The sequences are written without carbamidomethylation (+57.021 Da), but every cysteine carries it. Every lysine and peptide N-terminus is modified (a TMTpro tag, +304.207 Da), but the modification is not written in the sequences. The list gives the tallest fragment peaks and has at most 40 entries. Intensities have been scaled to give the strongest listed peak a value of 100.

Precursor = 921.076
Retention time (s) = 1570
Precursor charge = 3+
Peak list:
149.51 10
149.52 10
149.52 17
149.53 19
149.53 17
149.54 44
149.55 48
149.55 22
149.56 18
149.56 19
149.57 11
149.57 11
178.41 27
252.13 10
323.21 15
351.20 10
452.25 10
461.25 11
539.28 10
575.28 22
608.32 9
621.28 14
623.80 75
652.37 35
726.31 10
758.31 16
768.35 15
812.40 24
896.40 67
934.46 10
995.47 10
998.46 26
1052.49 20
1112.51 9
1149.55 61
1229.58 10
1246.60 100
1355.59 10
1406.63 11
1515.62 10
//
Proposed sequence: M(ox)SICGENENCPPGVGACFGQTR, 99%
Mods: oxidation on M1; Chemical formula: C105[13C]7H178N32[15N]2O39S4; Matched intensity: 64%; Organism: Homo sapiens; Neutral mass: 2760.206 Da; Cleavage: one end was not made by the enzyme
Interpreted peaks:
1246.60  y12
623.80  y12 2+
896.40  y8
1149.55  y11
652.37  b3
998.46  b6
812.40  b4
575.28  y11 2+
1052.49  y10
768.35  y6
1406.63  y13
461.25  y4
351.20  int. PPGV
539.28  b2
1355.59  b9
1229.58  y12-NH3
995.47  y9
934.46  b6-CH4SO
252.13  int. PPG
1515.62  b10
452.25  b1
608.32  y5
1112.51  b7

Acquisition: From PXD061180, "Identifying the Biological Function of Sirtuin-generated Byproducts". The origin of the sample is Homo sapiens. Sample conditions: strain: HCT116; material: cell lysate; extract: soluble fraction after 48-58 °C heat gradient; multiplexed treatments: water control, O-acetyl-ADP-ribose, ADP-ribose, nicotinamide, NAD, AMP (1 mM each). For digestion, trypsin was used. Measured on Orbitrap Fusion Lumos (HCD).